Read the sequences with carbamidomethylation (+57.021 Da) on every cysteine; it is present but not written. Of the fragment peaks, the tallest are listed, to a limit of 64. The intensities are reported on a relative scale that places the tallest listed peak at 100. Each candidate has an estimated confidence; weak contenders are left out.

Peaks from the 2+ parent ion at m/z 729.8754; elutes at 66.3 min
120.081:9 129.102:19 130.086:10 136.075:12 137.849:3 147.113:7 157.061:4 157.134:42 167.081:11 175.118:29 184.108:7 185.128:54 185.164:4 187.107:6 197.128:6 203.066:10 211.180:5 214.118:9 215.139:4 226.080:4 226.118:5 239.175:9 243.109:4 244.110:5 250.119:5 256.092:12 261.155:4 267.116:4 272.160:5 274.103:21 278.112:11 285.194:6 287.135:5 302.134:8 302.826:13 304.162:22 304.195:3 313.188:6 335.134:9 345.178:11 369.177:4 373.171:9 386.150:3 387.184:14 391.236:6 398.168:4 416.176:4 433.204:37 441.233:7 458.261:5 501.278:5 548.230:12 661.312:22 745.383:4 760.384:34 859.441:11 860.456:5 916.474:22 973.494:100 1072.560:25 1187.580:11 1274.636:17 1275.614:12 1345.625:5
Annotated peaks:
y1 +R: 175.12
y2 +E: 304.16
y3 +E: 433.20
y4 +D: 548.23
y5 +L: 661.31
y6 +V: 760.38
y7 +V: 859.44
y8 +G: 916.47
y9 +G: 973.49
y10 +V: 1072.56
y11 +D: 1187.58
y12 +S: 1274.64
b2 +IA: 185.13
b3 +S: 272.16
b4 +D: 387.18
y2-NH3: 287.14
y3-NH3: 416.18
b4-H2O: 369.18
a2: 157.13
int SD: 203.07
int VGG: 214.12
int ASD-H2O: 256.09
int ASD: 274.10
int SDV: 302.13
int VGGV: 313.19
int ASDV: 373.17
Candidate peptides: {"IASDVGGVVLDEER": 0.99}
Mods: none
Elemental formula: C61H103N17O24
Monoisotopic mass: 1457.7362 Da
Precursor error: +0.0 ppm
Bonds covered: 12 of 13
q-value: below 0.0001
Source protein: Cell division protein ZipA (zipA, B4EZR3)
Position in protein: 315-328
Organism: Proteus mirabilis
Precursor neutral mass: 1457.736 Da
Residues whose order the peaks leave open: I1-A2

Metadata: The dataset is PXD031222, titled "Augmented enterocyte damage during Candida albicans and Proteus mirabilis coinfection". Organisms in this study: Candida albicans and Proteus mirabilis HI4320. Recorded for this sample: strain: HI4320; medium: KBM cell culture medium; treatment: none (unconditioned medium); time: 5 h. Proteolytic enzyme: trypsin. The mass spectrometer used for acquisition was Q Exactive HF.